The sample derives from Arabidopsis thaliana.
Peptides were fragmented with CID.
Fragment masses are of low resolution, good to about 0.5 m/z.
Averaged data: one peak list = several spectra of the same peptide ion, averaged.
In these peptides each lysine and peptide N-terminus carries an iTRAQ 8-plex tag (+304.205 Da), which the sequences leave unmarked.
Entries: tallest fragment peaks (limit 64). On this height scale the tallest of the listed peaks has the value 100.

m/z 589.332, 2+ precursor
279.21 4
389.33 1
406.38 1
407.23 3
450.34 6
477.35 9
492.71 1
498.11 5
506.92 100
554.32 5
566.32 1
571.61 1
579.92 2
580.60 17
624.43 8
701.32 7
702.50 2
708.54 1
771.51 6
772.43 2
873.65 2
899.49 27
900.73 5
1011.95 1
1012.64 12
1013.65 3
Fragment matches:
  279.21 y2
  407.23 y3
  554.32 y4
  701.32 y5
  406.38 b1
  477.35 b2
  624.43 b3
  771.51 b4
  899.49 b5
  1012.64 b6
  580.60 p-18^2+
  702.50 y5 isotope
  1013.65 b6 isotope
Matches: {"TAFFQLF": "confident"}
Modifications: only the fixed ones
Formula: C52[13C]7H84N11[15N]O13
Calculated mass: 1176.6486 Da
Backbone bonds with an ion: 6 of 6
Residues whose order the peaks leave open: none